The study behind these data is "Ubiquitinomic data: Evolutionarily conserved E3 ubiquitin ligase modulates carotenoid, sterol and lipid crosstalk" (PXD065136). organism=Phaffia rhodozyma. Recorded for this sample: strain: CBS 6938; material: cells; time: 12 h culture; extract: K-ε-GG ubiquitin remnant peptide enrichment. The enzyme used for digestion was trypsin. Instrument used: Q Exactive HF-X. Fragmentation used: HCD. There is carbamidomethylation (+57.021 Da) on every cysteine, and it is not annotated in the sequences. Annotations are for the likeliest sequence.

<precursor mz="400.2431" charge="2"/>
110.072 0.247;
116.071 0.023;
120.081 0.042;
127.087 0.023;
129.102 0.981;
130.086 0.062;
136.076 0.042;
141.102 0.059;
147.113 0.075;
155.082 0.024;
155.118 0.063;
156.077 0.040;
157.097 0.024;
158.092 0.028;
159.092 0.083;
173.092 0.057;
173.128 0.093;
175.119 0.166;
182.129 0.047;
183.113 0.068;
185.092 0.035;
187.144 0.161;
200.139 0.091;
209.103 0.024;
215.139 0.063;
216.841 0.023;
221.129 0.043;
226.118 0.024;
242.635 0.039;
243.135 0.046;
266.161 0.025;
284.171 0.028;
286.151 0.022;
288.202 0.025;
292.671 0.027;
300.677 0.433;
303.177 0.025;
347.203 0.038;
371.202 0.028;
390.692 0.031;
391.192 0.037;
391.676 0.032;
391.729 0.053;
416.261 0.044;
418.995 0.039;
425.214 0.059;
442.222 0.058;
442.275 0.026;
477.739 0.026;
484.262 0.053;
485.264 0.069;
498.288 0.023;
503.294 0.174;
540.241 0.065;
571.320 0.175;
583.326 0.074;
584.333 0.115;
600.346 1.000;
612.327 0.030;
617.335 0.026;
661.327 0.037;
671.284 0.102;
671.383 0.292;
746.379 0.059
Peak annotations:
y1 +K: 147.113
y6: 671.383
y1-H2O: 129.102
y1-NH3: 130.086
b3-NH3: 226.118
prec-NH3^2+: 391.729
Ranking:
  KGGK(gg)APK, low, 60%
  KGGKAPK(gg), very low, 20%
  K(gg)GGKAPK, very low, 5%
  anything else, very low, 15%
The doubt is over which residue is modified.
Observed mass: 798.472 Da